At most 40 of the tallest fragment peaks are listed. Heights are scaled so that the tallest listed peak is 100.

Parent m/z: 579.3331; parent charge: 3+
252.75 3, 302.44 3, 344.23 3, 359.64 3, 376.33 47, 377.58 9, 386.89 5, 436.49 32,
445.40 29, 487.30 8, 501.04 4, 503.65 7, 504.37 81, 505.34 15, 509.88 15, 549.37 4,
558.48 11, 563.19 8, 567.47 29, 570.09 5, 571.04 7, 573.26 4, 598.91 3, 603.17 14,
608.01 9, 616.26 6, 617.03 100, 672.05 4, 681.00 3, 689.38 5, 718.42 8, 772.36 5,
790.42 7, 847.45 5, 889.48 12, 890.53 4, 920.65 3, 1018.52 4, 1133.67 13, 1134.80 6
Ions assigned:
- y1 +K[TMT6plex], 376.33
- y2 +Q, 504.37
- y2++, 252.75
- y4 +DV, 718.42
- y4++, 359.64
- y5 +E, 847.45
- y9++, 603.17
- b5, 689.38
- b6 +T, 790.42
- b7 +V, 889.48
- b7++, 445.40
- b8 +E, 1018.52
- b8++, 509.88
- b9 +D, 1133.67
- b9++, 567.47
- b10++ +V, 617.03
- b11++ +Q, 681.00
- y2-NH3, 487.30
- b6-H2O, 772.36
- b6-H2O++, 386.89
- b7-H2O++, 436.49
- b9-H2O++, 558.48
- b10-H2O++, 608.01
- y2 isotope, 505.34
- b7 isotope, 890.53
- b9 isotope, 1134.80
Proposed peptides:
1. [TMT6plex]-LSTGTTVEDVQK[TMT6plex] 99%
Theoretical neutral mass: 1734.9769 Da
Cleavages seen: 8 of 11
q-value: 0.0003
Organism: Homo sapiens
Order not fixed by the main ion series: L1-T3, G4-T5

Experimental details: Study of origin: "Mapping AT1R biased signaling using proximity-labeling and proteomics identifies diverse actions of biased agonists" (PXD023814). The sample analysed here came from Homo sapiens. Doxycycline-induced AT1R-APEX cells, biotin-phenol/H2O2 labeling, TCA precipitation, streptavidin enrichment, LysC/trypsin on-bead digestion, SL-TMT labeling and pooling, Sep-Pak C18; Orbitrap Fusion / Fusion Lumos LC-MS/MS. Sample details: material: cells (streptavidin-enriched proximity-labeled proteins); genotype: doxycycline-inducible AT1R-APEX overexpression; extract: biotin-streptavidin enrichment; method: TMT multiplexed labeling, Orbitrap. Cleavage enzyme: trypsin. Fragmented using CID. The fragment scans are low resolution (about ±0.5 m/z).